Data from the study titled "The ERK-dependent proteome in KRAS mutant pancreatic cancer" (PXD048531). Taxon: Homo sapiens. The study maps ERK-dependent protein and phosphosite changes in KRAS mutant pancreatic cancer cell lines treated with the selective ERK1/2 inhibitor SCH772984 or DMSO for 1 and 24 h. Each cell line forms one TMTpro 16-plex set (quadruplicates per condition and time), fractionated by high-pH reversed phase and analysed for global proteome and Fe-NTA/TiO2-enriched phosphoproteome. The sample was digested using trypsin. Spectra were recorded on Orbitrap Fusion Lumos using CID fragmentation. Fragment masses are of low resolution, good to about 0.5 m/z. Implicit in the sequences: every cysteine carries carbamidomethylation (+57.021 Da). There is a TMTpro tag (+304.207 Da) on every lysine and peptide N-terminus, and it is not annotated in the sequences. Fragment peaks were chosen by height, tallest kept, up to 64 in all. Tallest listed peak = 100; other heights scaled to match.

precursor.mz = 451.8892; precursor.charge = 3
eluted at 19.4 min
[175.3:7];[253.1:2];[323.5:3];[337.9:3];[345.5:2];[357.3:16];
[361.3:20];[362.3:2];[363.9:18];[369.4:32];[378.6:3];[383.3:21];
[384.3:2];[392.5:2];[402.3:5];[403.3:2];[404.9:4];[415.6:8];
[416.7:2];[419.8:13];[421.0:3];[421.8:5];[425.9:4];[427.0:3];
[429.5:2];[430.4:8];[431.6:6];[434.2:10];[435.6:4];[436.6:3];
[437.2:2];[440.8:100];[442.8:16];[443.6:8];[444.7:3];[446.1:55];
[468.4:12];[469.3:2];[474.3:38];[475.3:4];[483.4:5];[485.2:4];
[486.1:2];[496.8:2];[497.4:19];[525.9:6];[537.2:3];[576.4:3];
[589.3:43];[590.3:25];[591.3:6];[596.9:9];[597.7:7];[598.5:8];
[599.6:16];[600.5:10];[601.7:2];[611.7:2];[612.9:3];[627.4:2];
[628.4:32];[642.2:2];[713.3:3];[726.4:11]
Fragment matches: y1 175.3 | y3 361.3 | y3+i 362.3 | y6^2 363.9 | b3^2 383.3 | b4^2 440.8 | precursor-18^3 446.1 | b1 468.4 | b1+i 469.3 | y4 474.3 | y4+i 475.3 | b5^2 497.4 | b6^2 525.9 | y5 589.3 | b2 628.4 | y6 726.4
Leading candidate: YCHDLGER - 99%
Modified residues: only the fixed ones; Precursor error: -0.7 ppm; Backbone bonds with an ion: 7 of 7; From protein: Myb-binding protein 1A (MYBBP1A, Q9BQG0); Residues the ladder does not order: none